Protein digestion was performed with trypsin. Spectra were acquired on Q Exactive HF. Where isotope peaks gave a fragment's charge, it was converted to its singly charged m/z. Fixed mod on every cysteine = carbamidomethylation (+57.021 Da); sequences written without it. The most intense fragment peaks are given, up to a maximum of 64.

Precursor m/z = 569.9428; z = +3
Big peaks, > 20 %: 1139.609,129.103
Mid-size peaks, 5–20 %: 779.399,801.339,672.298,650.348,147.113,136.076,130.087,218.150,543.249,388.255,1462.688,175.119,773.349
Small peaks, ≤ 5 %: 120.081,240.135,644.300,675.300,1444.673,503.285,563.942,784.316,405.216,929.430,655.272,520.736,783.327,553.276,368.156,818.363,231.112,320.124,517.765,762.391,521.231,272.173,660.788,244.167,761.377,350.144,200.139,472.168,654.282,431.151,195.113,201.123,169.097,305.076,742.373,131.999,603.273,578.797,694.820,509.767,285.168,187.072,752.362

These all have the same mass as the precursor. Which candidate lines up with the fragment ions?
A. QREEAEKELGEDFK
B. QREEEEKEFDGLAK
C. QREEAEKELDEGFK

B, which is QREEEEKEFDGLAK.

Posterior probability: 99%
Fragment assignments: 120.081 imm F, 129.103 y1-18, 130.087 y1-17, 147.113 y1, 200.139 y2-18, 201.123 y2-17, 218.150 y2, 285.168 b2, 320.124 FDG internal, 388.255 y4, 405.216 KEF internal, 503.285 y5, 509.767 y9-18^2+, 520.736 b8-18^2+, 521.231 b8-17^2+, 543.249 b4, 563.942 parent-18^3+, 603.273 b9^2+, 644.300 a5, 650.348 y6, 654.282 b5-18, 655.272 b5-17, 660.788 b10^2+, 672.298 b5, 761.377 y7-18, 779.399 y7, 783.327 b6-18, 784.316 b6-17, 801.339 b6, 929.430 b7